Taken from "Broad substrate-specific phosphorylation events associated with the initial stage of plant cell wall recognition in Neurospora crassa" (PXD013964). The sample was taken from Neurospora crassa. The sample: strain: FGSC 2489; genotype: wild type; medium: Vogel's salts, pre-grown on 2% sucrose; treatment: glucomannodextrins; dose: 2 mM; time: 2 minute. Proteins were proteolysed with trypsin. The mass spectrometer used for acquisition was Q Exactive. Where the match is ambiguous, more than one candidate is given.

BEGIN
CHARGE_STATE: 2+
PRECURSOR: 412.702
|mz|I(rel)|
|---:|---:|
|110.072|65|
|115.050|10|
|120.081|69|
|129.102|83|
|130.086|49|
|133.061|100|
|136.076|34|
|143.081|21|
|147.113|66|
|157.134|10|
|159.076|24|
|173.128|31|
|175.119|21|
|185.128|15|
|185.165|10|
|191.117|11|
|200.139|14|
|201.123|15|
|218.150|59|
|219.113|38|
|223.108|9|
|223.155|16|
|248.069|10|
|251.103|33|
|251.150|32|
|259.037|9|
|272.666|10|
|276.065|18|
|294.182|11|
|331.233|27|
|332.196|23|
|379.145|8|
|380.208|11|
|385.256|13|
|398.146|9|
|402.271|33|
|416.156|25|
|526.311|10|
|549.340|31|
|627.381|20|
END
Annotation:
mz,ion
147.11,y1 +K
218.15,y2 +A
331.23,y3 +L
402.27,y4 +A
549.34,y5 +F
276.07,b2 +DC[+57.0215]
129.10,y1-H2O
130.09,y1-NH3
200.14,y2-H2O
201.12,y2-NH3
248.07,a2
332.20,FAL internal
379.15,C[+57.0215]FA internal
120.08,imm(F)
Possible peptides:
  DC[+57.0215]FALAK (99%)
Theoretical neutral mass: 823.3898 Da
Share of listed intensity explained: 46%
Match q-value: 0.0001
Protein: 26S proteasome regulatory subunit 6A (rpt-5, Q7RZ60)
Protein's organism: Neurospora crassa
Observed mass: 823.389 Da
Order taken from the database: D1-C2